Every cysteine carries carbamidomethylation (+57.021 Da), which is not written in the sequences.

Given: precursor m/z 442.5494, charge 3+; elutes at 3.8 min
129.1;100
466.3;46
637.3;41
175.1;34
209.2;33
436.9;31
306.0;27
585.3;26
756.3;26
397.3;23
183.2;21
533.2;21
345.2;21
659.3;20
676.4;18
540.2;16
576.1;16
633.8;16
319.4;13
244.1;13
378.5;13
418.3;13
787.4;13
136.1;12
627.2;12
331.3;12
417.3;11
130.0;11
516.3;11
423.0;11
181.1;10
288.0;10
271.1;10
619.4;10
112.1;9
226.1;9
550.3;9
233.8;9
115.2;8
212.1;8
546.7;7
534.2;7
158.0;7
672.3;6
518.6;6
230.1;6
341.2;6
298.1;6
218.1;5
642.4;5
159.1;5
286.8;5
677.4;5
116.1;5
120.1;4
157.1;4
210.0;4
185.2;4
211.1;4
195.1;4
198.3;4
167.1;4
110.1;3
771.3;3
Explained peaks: 175.1 is y1+; 540.2 is y4+; 637.3 is y5+; 319.4 is y5++; 397.3 is y6++; 585.3 is y10++; 271.1 is b3+; 418.3 is b4+; 533.2 is b5+; 345.2 is b6++; 157.1 is y1-H2O+; 672.3 is b6-NH3+; 129.1 is a1+; 436.9 is precursor-H2O+++; 120.1 is Imm-F; 136.1 is Imm-Y; 534.2 is b5+ isotope
Likeliest peptide: RGGFDRPSYDR
Certainty: near certain, 99%
Modifications: none; Precursor error: -0.7 ppm; Backbone bonds with an ion: 7 of 10; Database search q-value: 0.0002

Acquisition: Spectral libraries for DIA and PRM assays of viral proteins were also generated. Proteolytic enzyme: trypsin. Instrument | Orbitrap Fusion Lumos. Expect fragment mass errors of up to 0.5 m/z.